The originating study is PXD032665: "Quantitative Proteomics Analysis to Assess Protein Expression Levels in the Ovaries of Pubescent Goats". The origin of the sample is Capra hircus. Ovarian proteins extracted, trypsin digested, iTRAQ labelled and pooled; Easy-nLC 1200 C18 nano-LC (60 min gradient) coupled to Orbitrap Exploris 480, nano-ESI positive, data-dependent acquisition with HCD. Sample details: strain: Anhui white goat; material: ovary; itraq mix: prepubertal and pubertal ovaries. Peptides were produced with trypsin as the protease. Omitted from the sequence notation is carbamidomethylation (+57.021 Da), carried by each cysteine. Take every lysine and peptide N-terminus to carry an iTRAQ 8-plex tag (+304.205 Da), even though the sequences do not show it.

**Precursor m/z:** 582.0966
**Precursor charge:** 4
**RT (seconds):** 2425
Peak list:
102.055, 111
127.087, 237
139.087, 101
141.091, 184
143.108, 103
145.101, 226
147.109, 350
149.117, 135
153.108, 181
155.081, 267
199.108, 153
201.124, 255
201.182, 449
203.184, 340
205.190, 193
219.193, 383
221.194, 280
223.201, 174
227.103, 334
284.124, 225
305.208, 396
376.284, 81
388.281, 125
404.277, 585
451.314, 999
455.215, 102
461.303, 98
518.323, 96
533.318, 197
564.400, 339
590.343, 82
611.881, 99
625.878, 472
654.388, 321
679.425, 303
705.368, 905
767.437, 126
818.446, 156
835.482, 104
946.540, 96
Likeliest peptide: VEGDIKGPEIDLK, almost certain
Modified residues: only the fixed ones
Theoretical neutral mass: 2324.3719 Da
Precursor error: -6.3 ppm
Bond coverage: 11 of 12
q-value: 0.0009
From protein: AHNAK nucleoprotein (AHNAK, A0A452EQJ4)
Precursor neutral mass: 2324.357 Da
Peak assignments: 102.055 (imm. E) | 127.087 (int. GP-CO) | 155.081 (int. GP) | 199.108 (int. PE-CO) | 227.103 (int. PE) | 284.124 (int. GPE) | 305.208 (whole tag) | 376.284 (a(1)) | 404.277 (b(1)) | 451.314 (y(1)) | 533.318 (b(2)) | 564.400 (y(2)) | 590.343 (b(3)) | 625.878 (b(6)++) | 654.388 (b(7)++) | 679.425 (y(3)) | 705.368 (b(4)) | 767.437 (b(9)++) | 818.446 (b(5))